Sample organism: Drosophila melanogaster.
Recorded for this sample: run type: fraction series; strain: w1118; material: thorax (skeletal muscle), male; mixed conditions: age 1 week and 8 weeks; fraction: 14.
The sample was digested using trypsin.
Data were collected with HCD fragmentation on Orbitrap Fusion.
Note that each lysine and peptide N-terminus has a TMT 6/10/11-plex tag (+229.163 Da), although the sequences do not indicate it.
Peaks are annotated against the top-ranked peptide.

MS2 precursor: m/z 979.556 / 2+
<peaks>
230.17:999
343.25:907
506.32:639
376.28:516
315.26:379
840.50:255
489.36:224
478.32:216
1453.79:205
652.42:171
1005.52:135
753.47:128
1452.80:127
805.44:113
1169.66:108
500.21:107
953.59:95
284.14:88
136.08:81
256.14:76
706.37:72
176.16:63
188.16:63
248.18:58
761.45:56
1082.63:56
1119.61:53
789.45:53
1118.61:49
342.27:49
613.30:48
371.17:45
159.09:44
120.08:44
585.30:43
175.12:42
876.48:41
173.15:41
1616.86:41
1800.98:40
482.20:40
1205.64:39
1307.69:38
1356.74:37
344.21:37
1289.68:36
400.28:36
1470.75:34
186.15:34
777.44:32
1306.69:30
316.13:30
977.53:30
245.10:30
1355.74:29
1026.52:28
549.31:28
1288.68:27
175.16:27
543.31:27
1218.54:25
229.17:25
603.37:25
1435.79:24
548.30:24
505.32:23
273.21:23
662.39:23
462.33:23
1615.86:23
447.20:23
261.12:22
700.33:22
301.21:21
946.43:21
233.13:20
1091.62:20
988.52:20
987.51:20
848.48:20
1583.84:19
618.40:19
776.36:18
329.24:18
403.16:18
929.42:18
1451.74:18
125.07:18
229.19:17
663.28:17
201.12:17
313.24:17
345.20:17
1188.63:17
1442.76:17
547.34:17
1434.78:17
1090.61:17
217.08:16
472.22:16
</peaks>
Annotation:
- tag ion, 230.17
- b1+, 343.25
- b2+, 506.32
- y1+, 376.28
- a1+, 315.26
- y5+, 840.50
- y2+, 489.36
- a2+, 478.32
- y10+ 13C, 1453.79
- y3+, 652.42
- b6+, 1005.52
- y4+, 753.47
- y10+, 1452.80
- y8+, 1169.66
- internal PWSE, 500.21
- y6+, 953.59
- internal PW, 284.14
- Imm-Y, 136.08
- internal PW-CO, 256.14
- a4+, 761.45
- y7+, 1082.63
- b7+ 13C, 1119.61
- b4+, 789.45
- b7+, 1118.61
- internal PWSEI, 613.30
- internal PWS, 371.17
- Imm-W, 159.09
- b5+, 876.48
- y11+ 13C, 1616.86
- b8+, 1205.64
- b9+ 13C, 1307.69
- y9+ 13C, 1356.74
- b9-H2O+ 13C, 1289.68
- b9+, 1306.69
- a6+, 977.53
- y9+, 1355.74
- b9-H2O+, 1288.68
- b3+, 603.37
- y10-H2O+ 13C, 1435.79
- y11+, 1615.86
- internal YPW, 447.20
- internal YP, 261.12
- internal PWSEIS, 700.33
- internal YP-CO, 233.13
- a7+ 13C, 1091.62
- b6-H2O+ 13C, 988.52
- b6-H2O+, 987.51
- a5+, 848.48
- internal WSE, 403.16
- b10-H2O+, 1451.74
- internal IS, 201.12
- y10-H2O+, 1434.78
- a7+, 1090.61
- internal SE, 217.08
Plausible peptides:
  LYPWSEISTYIK (0.99)
Mods: only the fixed ones; Elemental formula: C89[13C]8H146N16[15N]2O24; Calculated mass: 1957.0966 Da; Bonds covered: 11 of 11; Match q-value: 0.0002; Organism: Drosophila melanogaster; Observed mass: 1957.097 Da